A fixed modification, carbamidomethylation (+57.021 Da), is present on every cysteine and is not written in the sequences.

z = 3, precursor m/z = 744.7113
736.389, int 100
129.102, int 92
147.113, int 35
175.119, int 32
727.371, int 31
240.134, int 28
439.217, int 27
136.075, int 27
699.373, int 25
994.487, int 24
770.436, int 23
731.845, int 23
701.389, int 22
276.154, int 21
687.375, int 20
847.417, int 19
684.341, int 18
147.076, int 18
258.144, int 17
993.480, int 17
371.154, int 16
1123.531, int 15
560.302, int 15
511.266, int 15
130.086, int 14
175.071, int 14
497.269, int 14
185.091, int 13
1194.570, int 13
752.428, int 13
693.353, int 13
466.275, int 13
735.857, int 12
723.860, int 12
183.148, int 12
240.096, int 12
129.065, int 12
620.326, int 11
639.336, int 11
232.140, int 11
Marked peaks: 147.113 y(1); 276.154 y(2); 439.217 y(3); 639.336 y(5); 736.389 y(6); 993.480 y(8); 175.071 b(2); 560.302 b(5); 770.436 b(7); 684.341 b(13)^2; 129.102 y(1)-H2O; 130.086 y(1)-NH3; 258.144 y(2)-H2O; 847.417 y(7)-NH3; 752.428 b(7)-H2O; 511.266 b(10)-NH3^2; 147.076 a(2); 185.091 internal PS; 136.075 immonium Y; 994.487 y(8) iso1
Best candidate: SSEKKPLPGNAEEQPSLYEK via the M+1 peak - fairly confident, 90%
Chemical formula: C97H155N25O35
Theoretical neutral mass: 2230.1117 Da
Bond coverage: 10 of 19
Measured neutral mass: 2231.112 Da (M+1 peak)
Order not fixed by the main ion series: E3-K5, P6-L7, P8-E12, S16-L17

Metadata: Species: Homo sapiens. Enzymatic digestion was performed using trypsin. The fragmentation method was HCD.